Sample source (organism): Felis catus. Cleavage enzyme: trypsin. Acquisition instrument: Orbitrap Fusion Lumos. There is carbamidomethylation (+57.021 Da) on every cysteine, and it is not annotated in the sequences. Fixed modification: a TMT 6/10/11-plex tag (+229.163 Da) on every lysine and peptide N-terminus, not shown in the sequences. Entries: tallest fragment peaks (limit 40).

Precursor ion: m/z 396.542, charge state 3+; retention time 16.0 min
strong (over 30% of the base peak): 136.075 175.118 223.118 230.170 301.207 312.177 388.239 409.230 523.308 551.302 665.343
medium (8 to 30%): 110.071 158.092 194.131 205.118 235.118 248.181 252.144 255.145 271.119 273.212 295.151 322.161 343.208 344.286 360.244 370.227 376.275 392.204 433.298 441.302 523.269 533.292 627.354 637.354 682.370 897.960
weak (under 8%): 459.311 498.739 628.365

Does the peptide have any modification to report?
None to report.

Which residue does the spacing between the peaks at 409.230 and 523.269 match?
For a gap of 114.039, the match is asparagine (N), with residue mass 114.043.

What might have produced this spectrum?
1. ASYNNPHR [near certain]

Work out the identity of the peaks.
H immonium 110.071; Y immonium 136.075; y1-NH3 158.092; y1 175.118; y3++ 205.118; whole tag 230.170; internal PH 235.118; a1 273.212; y2-NH3 295.151; b1 301.207; y2 312.177; a2 360.244; b2-H2O 370.227; b2 388.239; y3-NH3 392.204; y3 409.230; b7-NH3++ 498.739; y4 523.269; a3 523.308; b3-H2O 533.292; b3 551.302; a4 637.354; b4 665.343

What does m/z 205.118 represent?
The peak at m/z 205.118 comes from y3++, that is, the last 3 residues (PHR), charge 2+.

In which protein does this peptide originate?
UV excision repair protein RAD23 (RAD23A, A0ABI8ARV7), residues 177 to 184.